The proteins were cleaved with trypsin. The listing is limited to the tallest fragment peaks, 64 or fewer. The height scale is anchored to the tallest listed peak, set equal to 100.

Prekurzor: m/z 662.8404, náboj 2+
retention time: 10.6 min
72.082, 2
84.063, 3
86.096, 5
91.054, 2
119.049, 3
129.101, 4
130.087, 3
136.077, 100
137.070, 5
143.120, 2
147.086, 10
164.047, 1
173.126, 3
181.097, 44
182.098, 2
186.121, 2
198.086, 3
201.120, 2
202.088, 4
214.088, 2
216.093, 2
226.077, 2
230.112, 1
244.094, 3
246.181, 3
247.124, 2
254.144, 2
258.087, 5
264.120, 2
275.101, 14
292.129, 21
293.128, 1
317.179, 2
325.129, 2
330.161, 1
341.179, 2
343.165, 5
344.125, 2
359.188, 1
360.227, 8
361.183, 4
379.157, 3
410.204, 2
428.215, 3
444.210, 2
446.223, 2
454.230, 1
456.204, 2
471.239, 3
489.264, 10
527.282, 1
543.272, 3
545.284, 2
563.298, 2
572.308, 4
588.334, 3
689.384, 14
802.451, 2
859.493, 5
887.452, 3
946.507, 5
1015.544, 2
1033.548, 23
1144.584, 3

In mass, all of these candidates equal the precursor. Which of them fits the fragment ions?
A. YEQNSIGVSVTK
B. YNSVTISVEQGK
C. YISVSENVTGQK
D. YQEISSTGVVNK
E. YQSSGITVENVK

Candidate E: YQSSGITVENVK.

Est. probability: 0.99
Marked peaks: 246.181 -> y2+; 360.227 -> y3+; 489.264 -> y4+; 588.334 -> y5+; 689.384 -> y6+; 802.451 -> y7+; 859.493 -> y8+; 946.507 -> y9+; 1033.548 -> y10+; 292.129 -> b2+; 379.157 -> b3+; 129.101 -> y1-H2O+; 130.087 -> y1-NH3+; 1015.544 -> y10-H2O+; 1144.584 -> y11-NH3+; 572.308 -> y11-H2O++; 275.101 -> b2-NH3+; 173.126 -> TV-CO internal; 201.120 -> TV internal; 244.094 -> EN internal; 330.161 -> TVE internal; 343.165 -> VEN internal; 359.188 -> SGIT internal; 444.210 -> TVEN internal; 72.082 -> immonium V; 86.096 -> immonium L/I; 136.077 -> immonium Y; 293.128 -> b2+ iso1